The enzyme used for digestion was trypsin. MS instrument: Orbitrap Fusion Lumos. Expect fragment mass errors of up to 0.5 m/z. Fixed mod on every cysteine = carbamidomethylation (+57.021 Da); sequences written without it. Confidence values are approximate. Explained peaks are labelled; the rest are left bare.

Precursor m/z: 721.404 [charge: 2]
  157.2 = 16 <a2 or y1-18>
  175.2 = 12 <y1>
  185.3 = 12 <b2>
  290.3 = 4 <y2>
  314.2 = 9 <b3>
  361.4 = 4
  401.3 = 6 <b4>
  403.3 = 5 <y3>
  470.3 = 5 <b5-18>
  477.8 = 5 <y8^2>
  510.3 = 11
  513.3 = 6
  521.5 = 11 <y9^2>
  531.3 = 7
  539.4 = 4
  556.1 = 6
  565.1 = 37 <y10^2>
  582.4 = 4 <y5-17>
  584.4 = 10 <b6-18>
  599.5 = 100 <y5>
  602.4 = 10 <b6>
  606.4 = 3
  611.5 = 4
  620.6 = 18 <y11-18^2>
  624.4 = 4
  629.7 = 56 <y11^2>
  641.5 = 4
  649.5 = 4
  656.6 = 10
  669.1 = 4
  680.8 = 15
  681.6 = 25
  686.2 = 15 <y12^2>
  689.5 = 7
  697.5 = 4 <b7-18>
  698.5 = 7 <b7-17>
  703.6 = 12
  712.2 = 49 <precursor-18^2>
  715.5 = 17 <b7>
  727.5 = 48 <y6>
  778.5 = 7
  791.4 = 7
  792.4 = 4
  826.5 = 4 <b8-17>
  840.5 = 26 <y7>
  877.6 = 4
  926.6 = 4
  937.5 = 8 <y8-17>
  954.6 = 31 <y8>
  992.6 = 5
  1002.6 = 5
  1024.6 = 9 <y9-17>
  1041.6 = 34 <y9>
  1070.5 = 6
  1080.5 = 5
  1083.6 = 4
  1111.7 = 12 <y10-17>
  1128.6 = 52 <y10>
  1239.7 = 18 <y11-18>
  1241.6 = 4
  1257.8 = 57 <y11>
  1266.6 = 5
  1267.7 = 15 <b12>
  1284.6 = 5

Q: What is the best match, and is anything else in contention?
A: AIESSNLKPVIDR
P(correct): 0.99

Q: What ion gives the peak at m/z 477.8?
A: m/z 477.8 is assigned as y8^2, that is, the last 8 residues (NLKPVIDR), charge 2+.

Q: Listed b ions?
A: b2, b3, b4, b6, b7 and b12.